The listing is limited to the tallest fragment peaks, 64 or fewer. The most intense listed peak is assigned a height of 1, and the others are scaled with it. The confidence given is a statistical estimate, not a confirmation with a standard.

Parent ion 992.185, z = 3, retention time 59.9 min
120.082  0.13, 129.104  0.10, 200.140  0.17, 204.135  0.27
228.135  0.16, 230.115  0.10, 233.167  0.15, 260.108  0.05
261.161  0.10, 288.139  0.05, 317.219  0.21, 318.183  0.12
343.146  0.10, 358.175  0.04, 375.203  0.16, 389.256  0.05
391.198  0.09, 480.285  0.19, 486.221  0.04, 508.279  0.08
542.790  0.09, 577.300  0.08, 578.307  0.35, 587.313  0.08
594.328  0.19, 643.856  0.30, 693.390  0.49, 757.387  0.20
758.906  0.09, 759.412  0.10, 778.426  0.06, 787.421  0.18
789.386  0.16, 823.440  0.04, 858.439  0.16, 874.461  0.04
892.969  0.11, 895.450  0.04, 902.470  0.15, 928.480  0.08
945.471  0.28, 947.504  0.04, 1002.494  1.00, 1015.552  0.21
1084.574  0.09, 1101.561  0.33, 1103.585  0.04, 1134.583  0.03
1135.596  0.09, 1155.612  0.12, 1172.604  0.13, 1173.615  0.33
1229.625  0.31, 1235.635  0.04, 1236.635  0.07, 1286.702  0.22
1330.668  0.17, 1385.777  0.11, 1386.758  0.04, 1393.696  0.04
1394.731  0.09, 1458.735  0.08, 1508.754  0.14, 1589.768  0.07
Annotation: 204.135 [y2 +GK]; 317.219 [y3 +L]; 480.285 [y4 +Y]; 594.328 [y5 +N]; 757.387 [y6 +Y]; 858.439 [y7 +T]; 945.471 [y8 +S]; 1002.494 [y9 +G]; 1101.561 [y10 +V]; 1172.604 [y11 +A]; 1229.625 [y12 +G]; 1330.668 [y13 +T]; 1458.735 [y15 +GA]; 1589.768 [y16 +M]; 261.161 [b2 +LF]; 318.183 [b3 +G]; 789.386 [b7]; 902.470 [b8 +L]; 1015.552 [b9 +L]; 1173.615 [b11 +SA]; 1286.702 [b12 +L]; 1385.777 [b13 +V]; 129.104 [y1-H2O]; 577.300 [y5-NH3]; 928.480 [y19-NH3++]; 1084.574 [b10-H2O]; 1155.612 [b11-H2O]; 233.167 [a2]; 228.135 [internal GAV]; 230.115 [internal GAT]; 260.108 [internal MGA]; 288.139 [internal VMG]; 391.198 [internal NYL]; 486.221 [internal DEQL]; 120.082 [imm F]
Possible sequences: {"LFGVDEQLLSALVMGATGAVGSTYNYLGK": "firm"}
Modifications: none
Molecular formula: C134H212N32O42S
Calculated monoisotopic mass: 2973.5158 Da
Bond coverage: 21 of 28

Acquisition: Organism of origin: Homo sapiens. The data were collected using HCD fragmentation.